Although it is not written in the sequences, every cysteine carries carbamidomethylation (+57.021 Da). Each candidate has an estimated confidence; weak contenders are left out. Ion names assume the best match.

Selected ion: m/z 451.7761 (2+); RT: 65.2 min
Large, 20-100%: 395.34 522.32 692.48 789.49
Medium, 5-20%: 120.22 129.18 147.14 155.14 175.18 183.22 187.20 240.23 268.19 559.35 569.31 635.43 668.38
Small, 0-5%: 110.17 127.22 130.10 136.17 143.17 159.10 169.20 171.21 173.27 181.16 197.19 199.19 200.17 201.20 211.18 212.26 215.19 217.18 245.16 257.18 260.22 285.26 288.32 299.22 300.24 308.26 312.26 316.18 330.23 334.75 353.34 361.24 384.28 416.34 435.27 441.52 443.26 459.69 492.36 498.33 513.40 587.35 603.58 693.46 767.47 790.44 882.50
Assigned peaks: 175.18: y1+ +R, 288.32: y2+ +I, 435.27: y3+ +F, 522.32: y4+ +S, 635.43: y5+ +I, 692.48: y6+ +G, 789.49: y7+ +P, 395.34: y7++, 211.18: b2+ +IP, 268.19: b3+ +G, 183.22: a2+, 240.23: a3+, 587.35: a6+, 120.22: imm. F, 693.46: y6+ isotope, 790.44: y7+ isotope
Leading candidate: IPGISFIR, 99%
Modifications: none
Chemical formula: C43H71N11O10
Monoisotopic mass: 901.5385 Da
Precursor mass error: -1.0 ppm
Matched intensity: 61%
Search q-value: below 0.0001
Observed mass: 901.538 Da
Stretches of unproven order: none

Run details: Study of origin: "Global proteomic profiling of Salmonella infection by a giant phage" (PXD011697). Species of origin: Salmonella phage SPN3US. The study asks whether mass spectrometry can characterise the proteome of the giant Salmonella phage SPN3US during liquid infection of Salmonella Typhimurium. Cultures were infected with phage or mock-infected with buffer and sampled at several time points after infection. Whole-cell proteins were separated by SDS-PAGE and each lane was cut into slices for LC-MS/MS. Conditions of this sample: material: cells; medium: M9CA medium with glucose. Protease for the digest: trypsin. For these measurements the instrument was Orbitrap Fusion Lumos. Fragment masses are of low resolution, good to about 0.5 m/z.